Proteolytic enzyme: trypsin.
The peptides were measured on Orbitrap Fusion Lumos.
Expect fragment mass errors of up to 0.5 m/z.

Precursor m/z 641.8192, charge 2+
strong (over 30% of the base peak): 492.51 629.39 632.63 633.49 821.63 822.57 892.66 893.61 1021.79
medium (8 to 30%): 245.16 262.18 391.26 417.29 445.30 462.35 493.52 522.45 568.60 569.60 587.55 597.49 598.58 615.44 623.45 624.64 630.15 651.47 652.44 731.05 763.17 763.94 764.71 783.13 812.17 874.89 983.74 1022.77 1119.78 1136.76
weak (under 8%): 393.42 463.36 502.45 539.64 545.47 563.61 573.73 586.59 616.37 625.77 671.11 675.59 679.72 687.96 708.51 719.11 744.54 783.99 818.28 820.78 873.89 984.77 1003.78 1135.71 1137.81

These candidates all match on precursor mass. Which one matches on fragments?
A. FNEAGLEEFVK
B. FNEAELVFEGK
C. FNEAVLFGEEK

Pick A, FNEAGLEEFVK.

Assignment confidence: high
Ion assignments: 393.42 y3, 522.45 y4, 651.47 y5, 764.71 y6, 821.63 y7, 892.66 y8, 1021.79 y9, 1135.71 y10, 568.60 y10++, 262.18 b2, 391.26 b3, 462.35 b4, 1136.76 b10, 1003.78 y9-H2O, 245.16 b2-NH3, 445.30 b4-NH3, 615.44 b6-NH3, 744.54 b7-NH3, 1119.78 b10-NH3, 463.36 b4 iso1, 616.37 b6-NH3 iso1, 652.44 y5 iso1, 822.57 y7 iso1, 893.61 y8 iso1, 1022.77 y9 iso1, 1137.81 b10 iso1